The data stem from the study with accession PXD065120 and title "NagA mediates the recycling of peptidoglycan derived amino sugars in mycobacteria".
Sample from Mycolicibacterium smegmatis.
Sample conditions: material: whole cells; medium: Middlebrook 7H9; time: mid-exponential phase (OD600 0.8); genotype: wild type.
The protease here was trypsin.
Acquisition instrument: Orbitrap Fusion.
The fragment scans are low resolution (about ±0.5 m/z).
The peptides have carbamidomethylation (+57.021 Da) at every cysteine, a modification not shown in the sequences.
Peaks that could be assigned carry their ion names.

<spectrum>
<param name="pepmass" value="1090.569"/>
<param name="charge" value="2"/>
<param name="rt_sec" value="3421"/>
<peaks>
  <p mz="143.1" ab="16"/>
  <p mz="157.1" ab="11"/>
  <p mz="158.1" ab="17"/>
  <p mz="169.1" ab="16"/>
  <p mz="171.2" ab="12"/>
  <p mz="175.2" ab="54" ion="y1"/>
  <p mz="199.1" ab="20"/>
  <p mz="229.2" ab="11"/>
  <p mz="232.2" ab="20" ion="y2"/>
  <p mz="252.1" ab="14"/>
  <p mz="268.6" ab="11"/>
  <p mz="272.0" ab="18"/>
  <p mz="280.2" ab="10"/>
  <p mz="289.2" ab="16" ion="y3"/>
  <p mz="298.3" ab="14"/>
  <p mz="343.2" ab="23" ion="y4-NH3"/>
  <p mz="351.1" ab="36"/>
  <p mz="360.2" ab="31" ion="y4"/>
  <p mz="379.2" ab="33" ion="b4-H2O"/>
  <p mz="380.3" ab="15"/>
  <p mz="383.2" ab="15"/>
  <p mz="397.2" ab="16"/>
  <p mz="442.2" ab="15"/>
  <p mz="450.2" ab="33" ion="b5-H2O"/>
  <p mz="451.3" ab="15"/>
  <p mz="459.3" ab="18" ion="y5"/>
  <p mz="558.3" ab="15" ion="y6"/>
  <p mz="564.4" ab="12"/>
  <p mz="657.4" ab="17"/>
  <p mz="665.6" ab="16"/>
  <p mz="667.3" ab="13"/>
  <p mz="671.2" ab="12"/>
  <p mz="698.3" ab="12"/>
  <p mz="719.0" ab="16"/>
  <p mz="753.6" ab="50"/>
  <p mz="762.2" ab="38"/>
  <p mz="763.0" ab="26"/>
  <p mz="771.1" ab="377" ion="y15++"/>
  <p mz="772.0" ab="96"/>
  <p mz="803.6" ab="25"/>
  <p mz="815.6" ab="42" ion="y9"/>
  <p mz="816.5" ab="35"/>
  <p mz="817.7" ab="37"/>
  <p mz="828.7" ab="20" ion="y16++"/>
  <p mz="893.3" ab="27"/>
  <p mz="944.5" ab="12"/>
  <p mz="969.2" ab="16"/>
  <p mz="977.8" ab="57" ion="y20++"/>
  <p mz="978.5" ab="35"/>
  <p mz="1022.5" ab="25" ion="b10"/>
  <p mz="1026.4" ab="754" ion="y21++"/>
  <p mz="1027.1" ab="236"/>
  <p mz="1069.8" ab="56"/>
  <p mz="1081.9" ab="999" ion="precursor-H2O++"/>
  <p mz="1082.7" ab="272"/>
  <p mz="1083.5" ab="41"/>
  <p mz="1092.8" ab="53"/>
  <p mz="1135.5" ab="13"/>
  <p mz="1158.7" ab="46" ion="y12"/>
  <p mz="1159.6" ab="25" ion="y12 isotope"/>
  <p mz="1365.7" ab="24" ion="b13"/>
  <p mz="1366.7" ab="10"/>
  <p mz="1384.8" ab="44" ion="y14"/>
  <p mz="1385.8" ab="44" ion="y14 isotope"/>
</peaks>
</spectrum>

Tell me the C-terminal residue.
Arginine, symbol R.

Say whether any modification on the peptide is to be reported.
None to report.

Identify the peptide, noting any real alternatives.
{"EPAVAGDRPELTEASVVVAGGR": "99%"}